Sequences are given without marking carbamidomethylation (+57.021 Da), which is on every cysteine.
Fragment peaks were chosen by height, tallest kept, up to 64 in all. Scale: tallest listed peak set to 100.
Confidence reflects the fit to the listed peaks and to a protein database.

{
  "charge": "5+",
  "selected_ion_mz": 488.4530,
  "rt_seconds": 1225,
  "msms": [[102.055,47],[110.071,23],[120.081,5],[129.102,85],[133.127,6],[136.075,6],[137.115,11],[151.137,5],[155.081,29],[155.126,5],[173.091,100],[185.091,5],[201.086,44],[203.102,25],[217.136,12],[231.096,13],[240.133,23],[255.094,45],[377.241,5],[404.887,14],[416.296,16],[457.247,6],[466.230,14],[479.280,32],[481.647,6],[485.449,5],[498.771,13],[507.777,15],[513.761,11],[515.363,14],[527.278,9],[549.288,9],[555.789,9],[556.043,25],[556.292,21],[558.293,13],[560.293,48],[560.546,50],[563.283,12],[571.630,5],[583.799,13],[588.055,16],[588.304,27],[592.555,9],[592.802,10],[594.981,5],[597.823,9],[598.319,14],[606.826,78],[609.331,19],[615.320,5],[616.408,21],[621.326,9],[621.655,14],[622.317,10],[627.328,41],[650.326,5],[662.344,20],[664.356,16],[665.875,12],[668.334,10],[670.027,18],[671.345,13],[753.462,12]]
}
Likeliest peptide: AETEKPANQKEPTTCHTVKLR, secure
Chemical formula: C102H172N32O35S
Matched intensity: 48%
Bond coverage: 13 of 20
Source protein: Probable RNA-binding protein 19 (RBM19, Q9Y4C8)
Protein positions: 279-299
Neutral mass: 2437.229 Da
Stretches of unproven order: A1-E2, T3-E4, A7-K10, K19-R21
Peak assignments: 173.091 -> a2, 606.826 -> y10²⁺, 102.055 -> imm E, 201.086 -> b2, 627.328 -> y16³⁺, 203.102 -> int. TT, 110.071 -> imm H, 616.408 -> y5, 662.344 -> y11-H2O²⁺, 670.027 -> y17³⁺, 416.296 -> y3, 507.777 -> y8²⁺, 515.363 -> y4, 598.319 -> y10-NH3²⁺, 404.887 -> y10³⁺, 671.345 -> y11²⁺, 231.096 -> int. ET, 558.293 -> y9²⁺, 498.771 -> y8-H2O²⁺, 753.462 -> y6, 668.334 -> int. PANQKE, 549.288 -> b10²⁺, 597.823 -> y10-H2O²⁺, 457.247 -> y7²⁺, 594.981 -> y15³⁺, 377.241 -> y6²⁺, 185.091 -> int. TT-H2O

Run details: The material is from Homo sapiens. The sample: extract: whole proteome; method: triplex SILAC (light/medium/heavy), basic reversed-phase fractionation, Q Exactive; silac mix: light lenalidomide 1 uM, medium lenalidomide 10 uM, heavy DMSO; fraction: 24. Digestion enzyme: trypsin. Peptide fragmentation: HCD.